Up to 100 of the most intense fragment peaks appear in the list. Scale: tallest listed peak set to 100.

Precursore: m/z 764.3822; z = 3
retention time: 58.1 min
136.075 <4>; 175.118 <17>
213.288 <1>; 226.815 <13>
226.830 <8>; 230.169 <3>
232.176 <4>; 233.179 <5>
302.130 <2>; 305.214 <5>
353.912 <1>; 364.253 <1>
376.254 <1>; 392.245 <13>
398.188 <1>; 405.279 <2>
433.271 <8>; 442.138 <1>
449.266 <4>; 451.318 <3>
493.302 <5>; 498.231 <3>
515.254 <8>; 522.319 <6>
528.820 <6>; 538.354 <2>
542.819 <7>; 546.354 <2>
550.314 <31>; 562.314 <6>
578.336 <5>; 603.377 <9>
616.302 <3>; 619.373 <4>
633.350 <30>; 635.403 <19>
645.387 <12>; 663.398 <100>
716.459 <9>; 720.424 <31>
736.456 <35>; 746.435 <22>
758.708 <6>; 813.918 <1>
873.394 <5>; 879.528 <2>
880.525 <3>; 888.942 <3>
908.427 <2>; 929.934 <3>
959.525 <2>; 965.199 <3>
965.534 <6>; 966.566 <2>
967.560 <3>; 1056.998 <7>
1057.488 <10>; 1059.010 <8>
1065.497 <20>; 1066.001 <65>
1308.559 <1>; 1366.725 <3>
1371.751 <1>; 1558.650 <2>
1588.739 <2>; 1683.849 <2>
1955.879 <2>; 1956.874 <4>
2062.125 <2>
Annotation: no assignments
Best hit: no confident match
Measured neutral mass: 2290.125 Da

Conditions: The sample was digested using trypsin. These spectra were measured on Orbitrap Fusion Lumos.